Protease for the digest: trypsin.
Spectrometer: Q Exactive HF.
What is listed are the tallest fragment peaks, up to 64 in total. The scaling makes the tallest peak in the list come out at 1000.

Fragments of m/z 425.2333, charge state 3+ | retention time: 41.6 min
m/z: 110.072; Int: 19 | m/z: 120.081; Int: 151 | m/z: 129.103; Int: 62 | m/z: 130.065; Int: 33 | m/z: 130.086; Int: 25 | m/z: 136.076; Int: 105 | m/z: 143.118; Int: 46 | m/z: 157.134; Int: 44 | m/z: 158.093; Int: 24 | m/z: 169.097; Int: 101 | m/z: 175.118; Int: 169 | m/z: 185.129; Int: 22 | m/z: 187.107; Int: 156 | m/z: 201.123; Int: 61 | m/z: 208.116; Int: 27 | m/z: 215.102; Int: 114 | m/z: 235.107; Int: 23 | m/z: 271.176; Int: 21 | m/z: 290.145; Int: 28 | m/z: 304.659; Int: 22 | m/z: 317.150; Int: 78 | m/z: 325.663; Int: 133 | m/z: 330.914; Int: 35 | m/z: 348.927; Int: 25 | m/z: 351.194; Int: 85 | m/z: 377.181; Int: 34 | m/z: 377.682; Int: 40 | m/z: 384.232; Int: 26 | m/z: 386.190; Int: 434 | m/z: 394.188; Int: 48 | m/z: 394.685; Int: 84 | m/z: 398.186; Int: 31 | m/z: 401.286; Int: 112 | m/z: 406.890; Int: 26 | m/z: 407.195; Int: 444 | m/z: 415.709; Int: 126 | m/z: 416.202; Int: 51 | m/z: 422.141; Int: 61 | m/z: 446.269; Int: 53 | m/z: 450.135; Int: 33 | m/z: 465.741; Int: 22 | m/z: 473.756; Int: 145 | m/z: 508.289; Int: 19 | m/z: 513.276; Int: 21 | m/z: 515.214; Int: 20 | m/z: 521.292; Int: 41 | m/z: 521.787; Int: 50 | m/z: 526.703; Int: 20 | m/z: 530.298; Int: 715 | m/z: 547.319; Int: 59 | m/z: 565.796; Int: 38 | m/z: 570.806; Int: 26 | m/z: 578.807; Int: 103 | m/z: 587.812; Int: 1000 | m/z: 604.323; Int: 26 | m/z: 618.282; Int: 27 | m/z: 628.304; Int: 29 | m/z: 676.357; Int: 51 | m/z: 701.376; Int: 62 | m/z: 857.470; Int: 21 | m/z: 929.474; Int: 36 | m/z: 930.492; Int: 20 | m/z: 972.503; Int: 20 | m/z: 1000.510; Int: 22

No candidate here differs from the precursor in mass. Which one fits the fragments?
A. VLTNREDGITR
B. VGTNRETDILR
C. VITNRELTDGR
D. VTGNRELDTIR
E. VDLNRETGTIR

VDLNRETGTIR, labeled E. b and y ion matches: 3 for A, 3 for B, 3 for C, 3 for D and 8 for E.

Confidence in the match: almost certain
Peak annotations: y1+ = 175.118, y4+ = 446.269, y5+ = 547.319, y6+ = 676.357, y8++ = 473.756, y9++ = 530.298, y10++ = 587.812, b2+ = 215.102, y1-NH3+ = 158.093, y2-NH3+ = 271.176, y8-NH3+ = 929.474, y9-H2O++ = 521.292, y9-NH3++ = 521.787, y10-H2O++ = 578.807, a2+ = 187.107, internal LNR = 384.232, internal LNRE = 513.276